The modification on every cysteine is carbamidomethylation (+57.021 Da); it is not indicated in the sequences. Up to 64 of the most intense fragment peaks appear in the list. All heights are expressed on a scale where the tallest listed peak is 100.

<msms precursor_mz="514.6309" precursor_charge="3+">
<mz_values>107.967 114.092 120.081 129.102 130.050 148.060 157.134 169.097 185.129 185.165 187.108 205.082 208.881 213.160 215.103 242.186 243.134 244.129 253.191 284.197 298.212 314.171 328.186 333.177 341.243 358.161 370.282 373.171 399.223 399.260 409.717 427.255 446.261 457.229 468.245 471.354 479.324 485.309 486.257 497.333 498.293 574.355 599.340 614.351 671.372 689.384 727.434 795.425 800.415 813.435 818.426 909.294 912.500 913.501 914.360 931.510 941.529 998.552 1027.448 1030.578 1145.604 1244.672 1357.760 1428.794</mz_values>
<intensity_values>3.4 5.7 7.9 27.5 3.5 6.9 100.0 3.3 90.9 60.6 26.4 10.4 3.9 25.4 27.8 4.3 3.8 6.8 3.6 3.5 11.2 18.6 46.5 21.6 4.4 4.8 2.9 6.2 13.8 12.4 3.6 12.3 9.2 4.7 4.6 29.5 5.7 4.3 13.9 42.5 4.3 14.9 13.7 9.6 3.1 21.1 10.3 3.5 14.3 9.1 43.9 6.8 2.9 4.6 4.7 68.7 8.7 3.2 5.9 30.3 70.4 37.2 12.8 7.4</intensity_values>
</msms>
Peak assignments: y1 +E at 148.06 | y2 +G at 205.08 | y3 +K at 333.18 | y4 +L at 446.26 | y5 +K at 574.36 | y6 +D at 689.38 | y7 +E at 818.43 | y7++ at 409.72 | y8 +L at 931.51 | y9 +V at 1030.58 | y10 +D at 1145.60 | y11 +V at 1244.67 | y12 +L at 1357.76 | y13 +A at 1428.79 | b2 +LA at 185.13 | b3 +L at 298.21 | y1-H2O at 130.05 | y6-H2O at 671.37 | y7-H2O at 800.42 | y8-H2O at 913.50 | a2 at 157.13 | int. LV-CO at 185.17 | int. VD-CO at 187.11 | int. LV at 213.16 | int. VD at 215.10 | int. KL at 242.19 | int. LE at 243.13 | int. DK at 244.13 | int. ALV at 284.20 | int. VDV at 314.17 | int. LVD at 328.19 | int. LED at 358.16 | int. KLK at 370.28 | int. EDK at 373.17 | int. ALVD at 399.22 | int. LVDV at 427.26 | int. DVLE at 457.23 | int. DKLK at 485.31 | int. LEDK at 486.26
Interpretation: LALVDVLEDKLKGE
Match confidence: good
Modifications: none
Monoisotopic mass: 1540.8712 Da
Share of listed intensity explained: 79%
Residues the ladder does not order: none

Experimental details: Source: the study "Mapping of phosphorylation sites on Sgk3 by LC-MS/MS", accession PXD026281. The material is from Homo sapiens. The study maps phosphorylation sites on recombinant human Sgk3 kinase purified from two expression hosts, insect Sf9 cells and human HEK 293T cells, to check stimulation loop, turn motif and hydrophobic motif phosphorylation. Each purified protein was digested with GluC and analysed by LC-MS/MS. The digesting enzyme was Glu-C. The spectra were recorded on Q Exactive. Where isotope peaks gave a fragment's charge, it was converted to its singly charged m/z.